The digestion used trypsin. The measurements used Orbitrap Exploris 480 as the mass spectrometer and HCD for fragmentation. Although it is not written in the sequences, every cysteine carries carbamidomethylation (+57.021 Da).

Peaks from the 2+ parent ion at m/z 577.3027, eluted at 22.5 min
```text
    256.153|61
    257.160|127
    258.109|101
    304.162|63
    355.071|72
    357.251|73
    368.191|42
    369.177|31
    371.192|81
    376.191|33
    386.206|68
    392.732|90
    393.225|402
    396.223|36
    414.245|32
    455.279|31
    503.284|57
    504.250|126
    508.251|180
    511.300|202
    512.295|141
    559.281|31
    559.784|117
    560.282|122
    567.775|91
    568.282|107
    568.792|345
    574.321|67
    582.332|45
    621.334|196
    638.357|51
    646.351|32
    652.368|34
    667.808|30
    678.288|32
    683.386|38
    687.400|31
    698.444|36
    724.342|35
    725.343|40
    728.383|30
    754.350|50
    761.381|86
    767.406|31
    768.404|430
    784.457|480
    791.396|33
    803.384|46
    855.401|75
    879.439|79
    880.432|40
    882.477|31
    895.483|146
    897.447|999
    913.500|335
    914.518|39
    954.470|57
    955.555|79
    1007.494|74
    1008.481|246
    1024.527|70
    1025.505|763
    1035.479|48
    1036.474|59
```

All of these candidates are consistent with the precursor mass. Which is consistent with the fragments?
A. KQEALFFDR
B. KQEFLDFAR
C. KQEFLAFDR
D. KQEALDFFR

Answer: B

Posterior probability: 99%
Ions assigned: 257.160 (b2), 258.109 (internal QE), 368.191 (b3-18), 369.177 (b3-17), 386.206 (b3), 393.225 (y3), 504.250 (y8-18^2), 508.251 (y4), 568.792 (p-17^2), 621.334 (y5), 646.351 (b5), 761.381 (b6), 768.404 (y6), 879.439 (y7-18), 897.447 (y7), 1007.494 (y8-18), 1008.481 (y8-17), 1025.505 (y8)
Probably co-isolated: LQEPLANLEK, 2+, precursor 577.83. Ions: 371.192 (b3), 503.284 (y4), 574.321 (y5), 652.368 (b6), 687.400 (y6), 784.457 (y7), 913.500 (y8)